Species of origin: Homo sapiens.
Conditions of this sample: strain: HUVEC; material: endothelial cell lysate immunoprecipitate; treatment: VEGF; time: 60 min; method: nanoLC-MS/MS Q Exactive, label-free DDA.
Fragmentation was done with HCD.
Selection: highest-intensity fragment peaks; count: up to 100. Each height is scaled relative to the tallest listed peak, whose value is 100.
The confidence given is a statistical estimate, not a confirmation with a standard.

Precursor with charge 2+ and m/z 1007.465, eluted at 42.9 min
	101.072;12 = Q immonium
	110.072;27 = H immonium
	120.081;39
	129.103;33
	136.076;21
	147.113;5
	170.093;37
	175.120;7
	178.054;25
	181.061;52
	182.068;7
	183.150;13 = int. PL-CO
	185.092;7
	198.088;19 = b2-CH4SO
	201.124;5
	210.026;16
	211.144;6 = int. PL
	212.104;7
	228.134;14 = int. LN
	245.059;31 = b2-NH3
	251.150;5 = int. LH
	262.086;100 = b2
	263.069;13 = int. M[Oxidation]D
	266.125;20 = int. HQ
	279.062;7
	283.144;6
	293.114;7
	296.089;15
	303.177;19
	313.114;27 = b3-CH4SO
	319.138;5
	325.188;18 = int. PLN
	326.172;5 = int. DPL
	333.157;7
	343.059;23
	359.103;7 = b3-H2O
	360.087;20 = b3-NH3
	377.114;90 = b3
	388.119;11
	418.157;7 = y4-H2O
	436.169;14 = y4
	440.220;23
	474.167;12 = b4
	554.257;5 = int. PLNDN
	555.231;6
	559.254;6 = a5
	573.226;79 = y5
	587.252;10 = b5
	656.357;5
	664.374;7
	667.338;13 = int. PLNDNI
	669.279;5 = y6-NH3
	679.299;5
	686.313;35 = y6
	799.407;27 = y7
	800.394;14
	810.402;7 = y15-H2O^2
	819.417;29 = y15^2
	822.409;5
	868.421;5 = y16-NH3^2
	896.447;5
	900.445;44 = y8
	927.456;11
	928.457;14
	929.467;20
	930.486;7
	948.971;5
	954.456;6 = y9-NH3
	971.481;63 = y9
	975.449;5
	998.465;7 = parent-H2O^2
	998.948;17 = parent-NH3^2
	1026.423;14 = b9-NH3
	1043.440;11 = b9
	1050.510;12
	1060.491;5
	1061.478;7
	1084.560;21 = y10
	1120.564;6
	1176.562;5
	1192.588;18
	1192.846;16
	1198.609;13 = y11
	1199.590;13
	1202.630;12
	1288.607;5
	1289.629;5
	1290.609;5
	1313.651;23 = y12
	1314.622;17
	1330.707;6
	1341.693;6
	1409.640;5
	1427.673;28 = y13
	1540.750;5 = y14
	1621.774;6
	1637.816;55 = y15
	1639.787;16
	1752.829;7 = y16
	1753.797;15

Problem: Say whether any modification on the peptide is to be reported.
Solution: Yes: oxidation on M2.

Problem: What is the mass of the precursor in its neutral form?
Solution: Subtract 1.00728 from the m/z and multiply the result by 2: 2012.915 Da.

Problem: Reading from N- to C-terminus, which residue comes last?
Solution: Aspartate, written D.

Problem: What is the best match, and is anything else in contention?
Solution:
1. NM[Oxidation]DPLNDNIATLLHQSSD: 99%

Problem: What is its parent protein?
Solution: Myosin-9 (MYH9, P35579), residues 588 to 605.

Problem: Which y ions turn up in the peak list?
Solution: y4, y5, y6, y7, y8, y9, y10, y11, y12, y13, y14, y15 and y16.

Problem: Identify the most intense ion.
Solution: m/z 262.086 represents b2, namely the first 2 residues (NM), charge 1+.

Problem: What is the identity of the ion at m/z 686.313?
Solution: m/z 686.313 = y6; the last 6 residues (LHQSSD), charge 1+.